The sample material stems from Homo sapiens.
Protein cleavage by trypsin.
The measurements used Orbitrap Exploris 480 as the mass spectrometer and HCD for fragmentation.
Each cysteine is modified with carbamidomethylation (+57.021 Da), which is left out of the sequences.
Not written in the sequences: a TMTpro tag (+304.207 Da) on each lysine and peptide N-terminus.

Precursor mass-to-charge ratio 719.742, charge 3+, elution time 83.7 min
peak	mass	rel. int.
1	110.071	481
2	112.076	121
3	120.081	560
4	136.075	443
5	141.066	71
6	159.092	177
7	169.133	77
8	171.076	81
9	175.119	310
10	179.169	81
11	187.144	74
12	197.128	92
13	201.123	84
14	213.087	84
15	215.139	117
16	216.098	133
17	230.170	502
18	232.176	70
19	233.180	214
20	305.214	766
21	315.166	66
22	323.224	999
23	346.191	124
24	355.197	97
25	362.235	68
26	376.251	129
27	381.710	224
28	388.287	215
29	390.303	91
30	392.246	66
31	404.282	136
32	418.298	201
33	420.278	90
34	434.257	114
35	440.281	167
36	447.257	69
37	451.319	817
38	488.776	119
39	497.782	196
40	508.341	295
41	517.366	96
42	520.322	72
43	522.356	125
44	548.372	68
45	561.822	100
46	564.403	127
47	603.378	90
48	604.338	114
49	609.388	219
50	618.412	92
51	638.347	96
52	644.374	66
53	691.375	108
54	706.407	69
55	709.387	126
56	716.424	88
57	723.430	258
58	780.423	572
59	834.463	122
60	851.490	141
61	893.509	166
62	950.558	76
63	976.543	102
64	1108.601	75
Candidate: GM(+15.99)LSAITNVVQNTGK (0.99)
Modifications: oxidation on M2
Chemical formula: C80[13C]14H163N21[15N]4O29S
Backbone bonds with an ion: 11 of 14
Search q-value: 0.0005
Protein's organism: Homo sapiens
Fragment assignments: 451.32 y1 +K, 508.34 y2 +G, 609.39 y3 +T, 723.43 y4 +N, 851.49 y5 +Q, 950.56 y6 +V, 362.24 b1 +G, 709.39 b4 +M(+15.99)LS, 780.42 b5 +A, 893.51 b6 +I, 1108.60 b8 +TN, 706.41 y4-NH3, 834.46 y5-NH3, 604.34 b3-H2O, 691.38 b4-H2O, 716.42 b5-CH4SO, 976.54 b7-H2O, 315.17 int. TNV, 305.21 tag ion